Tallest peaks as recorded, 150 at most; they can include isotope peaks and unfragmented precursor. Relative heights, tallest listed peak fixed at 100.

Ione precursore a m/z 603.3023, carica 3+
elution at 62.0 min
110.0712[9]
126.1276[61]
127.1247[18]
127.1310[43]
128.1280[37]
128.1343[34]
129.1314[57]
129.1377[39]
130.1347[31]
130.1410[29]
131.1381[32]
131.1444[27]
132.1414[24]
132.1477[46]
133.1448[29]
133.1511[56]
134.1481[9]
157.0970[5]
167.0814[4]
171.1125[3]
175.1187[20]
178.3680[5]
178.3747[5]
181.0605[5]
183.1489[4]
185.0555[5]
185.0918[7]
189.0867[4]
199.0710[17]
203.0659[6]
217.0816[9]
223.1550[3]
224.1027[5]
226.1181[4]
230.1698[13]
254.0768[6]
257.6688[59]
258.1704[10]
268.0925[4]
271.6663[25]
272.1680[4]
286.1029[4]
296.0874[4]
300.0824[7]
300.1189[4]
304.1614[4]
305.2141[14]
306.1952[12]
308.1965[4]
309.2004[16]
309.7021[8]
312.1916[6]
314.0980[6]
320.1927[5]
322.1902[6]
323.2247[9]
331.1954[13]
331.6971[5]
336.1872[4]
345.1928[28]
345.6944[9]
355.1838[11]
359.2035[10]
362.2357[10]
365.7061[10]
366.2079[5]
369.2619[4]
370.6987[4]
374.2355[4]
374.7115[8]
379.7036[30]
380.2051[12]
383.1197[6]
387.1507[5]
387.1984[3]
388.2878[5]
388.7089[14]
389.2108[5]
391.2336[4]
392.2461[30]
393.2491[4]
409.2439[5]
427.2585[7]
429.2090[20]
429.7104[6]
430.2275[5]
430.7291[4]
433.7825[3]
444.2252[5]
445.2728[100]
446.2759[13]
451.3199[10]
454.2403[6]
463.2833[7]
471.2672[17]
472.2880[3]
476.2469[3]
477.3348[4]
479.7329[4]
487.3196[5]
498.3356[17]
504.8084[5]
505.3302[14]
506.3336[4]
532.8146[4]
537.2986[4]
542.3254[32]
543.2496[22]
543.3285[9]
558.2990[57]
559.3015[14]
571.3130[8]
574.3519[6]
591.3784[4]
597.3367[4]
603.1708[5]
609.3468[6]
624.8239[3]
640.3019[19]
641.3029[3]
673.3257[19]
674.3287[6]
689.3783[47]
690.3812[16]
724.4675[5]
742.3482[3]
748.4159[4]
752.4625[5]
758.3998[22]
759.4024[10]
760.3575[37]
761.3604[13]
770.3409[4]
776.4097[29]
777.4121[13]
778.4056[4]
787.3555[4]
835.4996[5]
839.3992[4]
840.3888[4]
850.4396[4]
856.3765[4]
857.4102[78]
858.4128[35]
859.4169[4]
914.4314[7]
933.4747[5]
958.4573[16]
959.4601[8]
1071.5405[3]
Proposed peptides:
* (tmtpro)-GT(ph)PPLTPSDSPQAR (confidence 0.99)
Modifications: a TMTpro tag on the N-terminus and phosphorylation on T2
Precursor mass error: +0.7 ppm
Share of listed intensity explained: 59%
Bonds covered: 11 of 13
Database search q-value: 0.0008
From protein: Zinc finger CCHC domain-containing protein 8 (Zcchc8, Q9CYA6)
Residues: 494-507
Protein's organism: Mus musculus
Fragment assignments:
- 175.1187: y1
- 471.2672: y4
- 558.2990: y5
- 673.3257: y6
- 760.3575: y7
- 857.4102: y8
- 429.2090: y8^2+
- 958.4573: y9
- 479.7329: y9^2+
- 1071.5405: y10
- 362.2357: b1
- 543.2496: b2
- 640.3019: b3
- 850.4396: b5
- 454.2403: y4-17
- 742.3482: y7-18
- 839.3992: y8-18
- 840.3888: y8-17
- 445.2728: b2-98
- 542.3254: b3-98
- 752.4625: b5-98
- 933.4747: b6-18
- 300.1189: PSD internal
- 308.1965: PPL internal
- 312.1916: PLT internal
- 387.1507: PSDS internal
- 409.2439: PPLT internal
- 305.2141: whole tag
- 126.1276: reporter ion
- 127.1247: reporter ion
- 127.1310: reporter ion
- 128.1280: reporter ion
- 128.1343: reporter ion
- 129.1314: reporter ion
- 129.1377: reporter ion
- 130.1347: reporter ion
- 130.1410: reporter ion
- 131.1381: reporter ion
- 131.1444: reporter ion
- 132.1414: reporter ion
- 132.1477: reporter ion
- 133.1448: reporter ion
- 133.1511: reporter ion
- 134.1481: reporter ion
- 429.7104: y8^2+ isotope
- 446.2759: b2-98 isotope
- 543.3285: b3-98 isotope
- 559.3015: y5 isotope
- 641.3029: b3 isotope
- 674.3287: y6 isotope
- 761.3604: y7 isotope
- 858.4128: y8 isotope
- 859.4169: y8 2nd isotope
- 959.4601: y9 isotope

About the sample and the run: Derived from Mus musculus. The sample: material: pancreas tissue; extract: phosphopeptide enrichment (Fe-NTA). Proteins were digested with trypsin. The spectra come from Orbitrap Fusion Lumos, and fragmentation was by HCD.